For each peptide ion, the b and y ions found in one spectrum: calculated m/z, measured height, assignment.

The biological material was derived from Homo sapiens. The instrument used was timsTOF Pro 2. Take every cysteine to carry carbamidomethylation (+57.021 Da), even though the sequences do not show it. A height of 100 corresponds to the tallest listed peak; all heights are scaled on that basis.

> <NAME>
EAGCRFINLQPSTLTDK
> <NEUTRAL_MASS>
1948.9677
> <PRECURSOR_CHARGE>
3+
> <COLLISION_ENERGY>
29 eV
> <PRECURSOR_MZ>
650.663
Product m/z | Rel. Int. (%) | Ion
361.158 | 22 | b6++
381.206 | 12 | y7++
474.721 | 39 | b8++
501.777 | 40 | y9++
531.263 | 84 | b9++
577.319 | 22 | y5
595.293 | 38 | b10++
664.351 | 33 | y6
721.309 | 30 | b6
761.404 | 100 | y7
794.401 | 27 | b14++
834.393 | 20 | b7
875.451 | 27 | y15++
889.463 | 16 | y8
948.436 | 47 | b8
1002.547 | 13 | y9
1061.520 | 28 | b9
1116.589 | 22 | y10
1189.578 | 19 | b10

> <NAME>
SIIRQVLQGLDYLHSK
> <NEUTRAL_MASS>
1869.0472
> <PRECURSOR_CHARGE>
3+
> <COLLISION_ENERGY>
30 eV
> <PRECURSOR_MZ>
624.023
Product m/z | Rel. Int. (%) | Ion
299.687 | 23 | b5++
324.179 | 4 | y5++
349.221 | 52 | b6++
371.204 | 42 | y3
381.693 | 67 | y6++
405.763 | 54 | b7++
438.235 | 40 | y7++
466.745 | 42 | y8++
469.793 | 48 | b8++
470.309 | 31 | b4
484.288 | 14 | y4
498.303 | 70 | b9++
530.775 | 41 | y9++
554.846 | 43 | b10++
587.317 | 37 | y10++
598.367 | 48 | b5
612.359 | 56 | b11++
647.351 | 54 | y5
693.891 | 17 | b12++
697.436 | 81 | b6
700.880 | 12 | y12++
750.433 | 24 | b13++
762.378 | 27 | y6
778.931 | 30 | y13++
810.520 | 100 | b7
818.962 | 48 | b14++
835.473 | 29 | y14++
862.478 | 23 | b15++
875.462 | 28 | y7
932.484 | 34 | y8
938.578 | 22 | b8
995.600 | 43 | b9
1060.542 | 23 | y9
1108.684 | 23 | b10
1173.626 | 12 | y10
1223.711 | 17 | b11
1499.858 | 20 | b13

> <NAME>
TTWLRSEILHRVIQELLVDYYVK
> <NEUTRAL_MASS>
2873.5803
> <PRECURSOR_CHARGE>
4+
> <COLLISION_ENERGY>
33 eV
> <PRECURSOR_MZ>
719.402
Product m/z | Rel. Int. (%) | Ion
450.247 | 100 | y7++
572.308 | 70 | y4
687.335 | 58 | y5
746.923 | 82 | b12++
786.403 | 67 | y6
867.494 | 23 | b14++
887.996 | 68 | y14++
899.487 | 37 | y7
932.015 | 95 | b15++
944.538 | 60 | y15++
988.557 | 56 | b16++
1012.571 | 22 | y8
1045.099 | 86 | b17++

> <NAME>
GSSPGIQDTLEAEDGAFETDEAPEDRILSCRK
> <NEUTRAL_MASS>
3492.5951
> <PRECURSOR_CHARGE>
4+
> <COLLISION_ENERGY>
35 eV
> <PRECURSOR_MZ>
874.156
Product m/z | Rel. Int. (%) | Ion
329.146 | 56 | b4
499.251 | 82 | b6
588.811 | 43 | y9++
627.310 | 45 | b7
637.338 | 69 | y10++
672.856 | 55 | y11++
737.378 | 100 | y12++
845.415 | 34 | y14++
909.936 | 85 | y15++
983.470 | 78 | y16++
1047.500 | 74 | y18++
1085.511 | 39 | b11
1105.013 | 41 | y19++
1169.534 | 20 | y20++
1400.618 | 26 | b14
1457.639 | 24 | b15

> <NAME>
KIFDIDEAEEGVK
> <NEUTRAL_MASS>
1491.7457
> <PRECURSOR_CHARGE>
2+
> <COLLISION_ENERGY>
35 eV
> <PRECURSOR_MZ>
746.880
Product m/z | Rel. Int. (%) | Ion
432.245 | 71 | y4
504.282 | 65 | b4
561.288 | 53 | y5
617.366 | 30 | b5
632.325 | 76 | y6
761.368 | 100 | y7
876.395 | 36 | y8
932.472 | 72 | b8
989.479 | 56 | y9
1104.505 | 39 | y10
1247.579 | 39 | b11
1251.574 | 14 | y11

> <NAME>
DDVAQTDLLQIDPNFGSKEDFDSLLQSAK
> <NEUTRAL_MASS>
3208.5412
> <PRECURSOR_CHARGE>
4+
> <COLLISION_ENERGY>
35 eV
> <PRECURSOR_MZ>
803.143
Product m/z | Rel. Int. (%) | Ion
330.130 | 56 | b3
330.208 | 69 | y6++
401.167 | 41 | b4
630.273 | 39 | b6
746.441 | 42 | y7
858.384 | 43 | b8
941.963 | 100 | y17++
999.476 | 33 | y18++
1233.132 | 39 | y22++
1290.645 | 51 | y23++

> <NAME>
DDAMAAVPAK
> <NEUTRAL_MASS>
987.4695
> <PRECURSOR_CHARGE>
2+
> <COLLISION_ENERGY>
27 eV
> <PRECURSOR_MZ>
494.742
Product m/z | Rel. Int. (%) | Ion
231.061 | 87 | b2
302.098 | 79 | b3
315.203 | 54 | y3
414.271 | 58 | y4
485.308 | 64 | y5
556.345 | 26 | y6
674.281 | 64 | b7
687.386 | 59 | y7
758.423 | 100 | y8

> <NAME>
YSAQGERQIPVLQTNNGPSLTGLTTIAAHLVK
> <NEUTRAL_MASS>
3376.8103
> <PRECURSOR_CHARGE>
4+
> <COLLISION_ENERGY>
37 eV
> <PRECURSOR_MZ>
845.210
Product m/z | Rel. Int. (%) | Ion
359.265 | 51 | y3
450.198 | 24 | b4
460.715 | 96 | b8++
496.324 | 50 | y4
517.257 | 94 | b9++
565.783 | 100 | b10++
567.361 | 49 | y5
612.869 | 41 | y12++
615.317 | 94 | b11++
638.398 | 32 | y6
669.411 | 27 | y13++
671.859 | 35 | b12++
735.889 | 28 | b13++
751.482 | 41 | y7
761.454 | 62 | y15++
786.412 | 41 | b14++
789.964 | 73 | y16++
843.434 | 34 | b15++
846.986 | 53 | y17++
852.530 | 57 | y8
900.455 | 79 | b16++
904.007 | 39 | y18++
920.422 | 48 | b8
928.966 | 58 | b17++
953.578 | 66 | y9
954.531 | 97 | y19++
1018.560 | 48 | y20++
1021.008 | 40 | b19++
1033.506 | 86 | b9
1066.662 | 22 | y10
1075.102 | 17 | y21++
1123.683 | 5 | y11
1124.637 | 30 | y22++
1173.163 | 47 | y23++
1224.731 | 32 | y12
1229.627 | 28 | b11
1342.711 | 31 | b12
1464.817 | 4 | y28++
1470.770 | 9 | b13
1521.900 | 15 | y15

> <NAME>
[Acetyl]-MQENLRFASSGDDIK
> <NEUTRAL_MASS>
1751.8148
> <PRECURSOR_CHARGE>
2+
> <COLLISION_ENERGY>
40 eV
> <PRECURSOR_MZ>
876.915
Product m/z | Rel. Int. (%) | Ion
260.197 | 100 | y2
547.272 | 50 | y5
721.336 | 76 | y7
1119.525 | 92 | b9
1378.606 | 8 | b12
1493.633 | 55 | b13
1579.771 | 69 | y14

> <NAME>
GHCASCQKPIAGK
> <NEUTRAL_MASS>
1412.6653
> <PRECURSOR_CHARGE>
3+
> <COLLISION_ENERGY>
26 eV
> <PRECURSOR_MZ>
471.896
Product m/z | Rel. Int. (%) | Ion
275.171 | 54 | y3
426.155 | 41 | b4
485.308 | 68 | y5
530.284 | 100 | y10++
570.258 | 53 | b10++
610.300 | 73 | y11++
613.403 | 45 | y6
801.277 | 36 | b7
901.492 | 42 | y8
988.524 | 52 | y9